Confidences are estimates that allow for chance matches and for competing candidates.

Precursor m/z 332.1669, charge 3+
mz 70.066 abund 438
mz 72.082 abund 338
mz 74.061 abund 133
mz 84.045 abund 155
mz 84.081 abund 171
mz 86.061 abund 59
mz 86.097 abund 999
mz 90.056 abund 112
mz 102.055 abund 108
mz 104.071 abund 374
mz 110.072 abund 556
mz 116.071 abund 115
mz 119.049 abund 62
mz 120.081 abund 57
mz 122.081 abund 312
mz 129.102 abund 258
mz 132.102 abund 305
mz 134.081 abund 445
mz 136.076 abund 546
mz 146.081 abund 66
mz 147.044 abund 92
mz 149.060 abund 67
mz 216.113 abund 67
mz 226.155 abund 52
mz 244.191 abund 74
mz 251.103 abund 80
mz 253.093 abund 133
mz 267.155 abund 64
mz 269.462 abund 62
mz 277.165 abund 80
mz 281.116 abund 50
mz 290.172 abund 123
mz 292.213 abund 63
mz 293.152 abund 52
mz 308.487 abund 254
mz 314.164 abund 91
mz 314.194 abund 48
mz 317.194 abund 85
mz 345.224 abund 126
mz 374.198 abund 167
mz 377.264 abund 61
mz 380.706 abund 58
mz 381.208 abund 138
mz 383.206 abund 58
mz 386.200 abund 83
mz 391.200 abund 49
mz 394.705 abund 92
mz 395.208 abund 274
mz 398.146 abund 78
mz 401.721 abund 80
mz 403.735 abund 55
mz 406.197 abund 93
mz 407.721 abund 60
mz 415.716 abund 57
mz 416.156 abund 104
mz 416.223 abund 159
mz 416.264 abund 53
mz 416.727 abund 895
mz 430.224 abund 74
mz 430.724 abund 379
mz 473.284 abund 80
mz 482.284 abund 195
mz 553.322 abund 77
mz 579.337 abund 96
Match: HDYPHRVA
Confidence in the match: high, 99%
Alternative assignments: n/a
Molecular formula: C44H63N15O12
Error: +0.8 ppm
Explained intensity: 26%
Bond coverage: 5 of 7
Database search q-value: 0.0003
Source protein: Tyrosine-protein phosphatase non-receptor type 2 (PTPN2, P17706)
Residues the ladder does not order: H1-D2, R6-V7
What each peak is:
mz 70.066 abund 438 <immonium P>
mz 72.082 abund 338 <immonium V>
mz 74.061 abund 133 <unassigned>
mz 84.045 abund 155 <unassigned>
mz 84.081 abund 171 <unassigned>
mz 86.061 abund 59 <unassigned>
mz 86.097 abund 999 <unassigned>
mz 90.056 abund 112 <y1>
mz 102.055 abund 108 <unassigned>
mz 104.071 abund 374 <unassigned>
mz 110.072 abund 556 <immonium H>
mz 116.071 abund 115 <unassigned>
mz 119.049 abund 62 <unassigned>
mz 120.081 abund 57 <unassigned>
mz 122.081 abund 312 <unassigned>
mz 129.102 abund 258 <unassigned>
mz 132.102 abund 305 <unassigned>
mz 134.081 abund 445 <unassigned>
mz 136.076 abund 546 <immonium Y>
mz 146.081 abund 66 <unassigned>
mz 147.044 abund 92 <unassigned>
mz 149.060 abund 67 <unassigned>
mz 216.113 abund 67 <unassigned>
mz 226.155 abund 52 <unassigned>
mz 244.191 abund 74 <unassigned>
mz 251.103 abund 80 <unassigned>
mz 253.093 abund 133 <b2>
mz 267.155 abund 64 <unassigned>
mz 269.462 abund 62 <unassigned>
mz 277.165 abund 80 <unassigned>
mz 281.116 abund 50 <unassigned>
mz 290.172 abund 123 <y5^2+>
mz 292.213 abund 63 <unassigned>
mz 293.152 abund 52 <unassigned>
mz 308.487 abund 254 <unassigned>
mz 314.164 abund 91 <unassigned>
mz 314.194 abund 48 <unassigned>
mz 317.194 abund 85 <unassigned>
mz 345.224 abund 126 <y3>
mz 374.198 abund 167 <unassigned>
mz 377.264 abund 61 <unassigned>
mz 380.706 abund 58 <unassigned>
mz 381.208 abund 138 <unassigned>
mz 383.206 abund 58 <unassigned>
mz 386.200 abund 83 <unassigned>
mz 391.200 abund 49 <unassigned>
mz 394.705 abund 92 <unassigned>
mz 395.208 abund 274 <unassigned>
mz 398.146 abund 78 <b3-H2O>
mz 401.721 abund 80 <unassigned>
mz 403.735 abund 55 <unassigned>
mz 406.197 abund 93 <unassigned>
mz 407.721 abund 60 <unassigned>
mz 415.716 abund 57 <unassigned>
mz 416.156 abund 104 <b3>
mz 416.223 abund 159 <unassigned>
mz 416.264 abund 53 <unassigned>
mz 416.727 abund 895 <unassigned>
mz 430.224 abund 74 <unassigned>
mz 430.724 abund 379 <unassigned>
mz 473.284 abund 80 <unassigned>
mz 482.284 abund 195 <y4>
mz 553.322 abund 77 <unassigned>
mz 579.337 abund 96 <y5>

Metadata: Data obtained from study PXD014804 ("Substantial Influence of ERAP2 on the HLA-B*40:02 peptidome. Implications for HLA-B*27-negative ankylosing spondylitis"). This one is from Homo sapiens. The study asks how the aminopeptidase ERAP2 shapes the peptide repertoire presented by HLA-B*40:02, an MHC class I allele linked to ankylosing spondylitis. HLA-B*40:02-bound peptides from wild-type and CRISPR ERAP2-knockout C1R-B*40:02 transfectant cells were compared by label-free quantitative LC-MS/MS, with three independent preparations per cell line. Experimental condition: strain: HMy2.C1R transfected with HLA-B*40:02; material: B lymphoblastoid cells; extract: HLA class I-bound peptides (W6/32 immunoaffinity, acid elution). Enzyme: none (no digestion step). Acquired on Q Exactive with HCD.